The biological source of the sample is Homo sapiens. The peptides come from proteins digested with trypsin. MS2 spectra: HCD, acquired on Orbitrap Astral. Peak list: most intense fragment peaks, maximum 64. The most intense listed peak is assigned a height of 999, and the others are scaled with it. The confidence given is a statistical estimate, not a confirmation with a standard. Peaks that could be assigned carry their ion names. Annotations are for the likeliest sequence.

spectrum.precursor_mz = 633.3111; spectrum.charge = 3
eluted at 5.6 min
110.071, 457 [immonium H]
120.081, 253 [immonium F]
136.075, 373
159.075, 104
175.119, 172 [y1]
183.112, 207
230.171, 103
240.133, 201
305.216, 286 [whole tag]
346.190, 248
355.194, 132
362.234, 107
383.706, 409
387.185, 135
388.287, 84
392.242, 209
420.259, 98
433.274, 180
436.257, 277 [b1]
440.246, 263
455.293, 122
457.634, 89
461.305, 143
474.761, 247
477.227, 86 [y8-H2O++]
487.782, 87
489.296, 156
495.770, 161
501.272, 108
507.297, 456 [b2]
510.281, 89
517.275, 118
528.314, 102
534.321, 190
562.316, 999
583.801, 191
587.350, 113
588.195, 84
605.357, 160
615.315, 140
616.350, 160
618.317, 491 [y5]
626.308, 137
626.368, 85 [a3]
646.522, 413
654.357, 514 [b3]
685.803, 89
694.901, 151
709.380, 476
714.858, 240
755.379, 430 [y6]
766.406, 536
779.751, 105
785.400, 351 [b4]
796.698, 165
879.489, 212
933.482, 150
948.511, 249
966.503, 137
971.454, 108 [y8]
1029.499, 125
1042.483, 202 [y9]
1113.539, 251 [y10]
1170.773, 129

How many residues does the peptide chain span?
Its length is 14 residues.

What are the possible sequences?
#1 [TMTpro]-MAFMAATDHSDQLR 99%

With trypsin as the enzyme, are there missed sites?
None present.